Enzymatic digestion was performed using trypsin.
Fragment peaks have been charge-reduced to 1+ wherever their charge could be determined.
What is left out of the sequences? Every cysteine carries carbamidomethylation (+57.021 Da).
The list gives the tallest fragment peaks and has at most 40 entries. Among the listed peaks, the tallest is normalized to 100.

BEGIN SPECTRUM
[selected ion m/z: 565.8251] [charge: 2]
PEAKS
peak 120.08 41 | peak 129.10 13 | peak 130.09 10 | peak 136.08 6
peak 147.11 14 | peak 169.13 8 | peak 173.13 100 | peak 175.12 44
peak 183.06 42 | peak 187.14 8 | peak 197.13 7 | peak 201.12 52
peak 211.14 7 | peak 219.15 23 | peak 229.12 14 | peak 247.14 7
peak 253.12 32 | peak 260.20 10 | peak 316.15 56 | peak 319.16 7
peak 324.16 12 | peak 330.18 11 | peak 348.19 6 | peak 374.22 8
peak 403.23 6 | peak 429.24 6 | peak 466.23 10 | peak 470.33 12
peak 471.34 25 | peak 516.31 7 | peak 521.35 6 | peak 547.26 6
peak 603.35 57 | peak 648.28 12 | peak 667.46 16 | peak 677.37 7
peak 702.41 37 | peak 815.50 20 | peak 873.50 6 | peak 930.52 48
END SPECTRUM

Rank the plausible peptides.
SLDLVSLIDR, confident, 99%

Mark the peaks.
175.12  y_1
403.23  y_3
516.31  y_4
603.35  y_5
702.41  y_6
815.50  y_7
930.52  y_8
201.12  b_2
316.15  b_3
429.24  b_4
173.13  a_2
229.12  int(LD)

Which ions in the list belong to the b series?
b2, b3 and b4.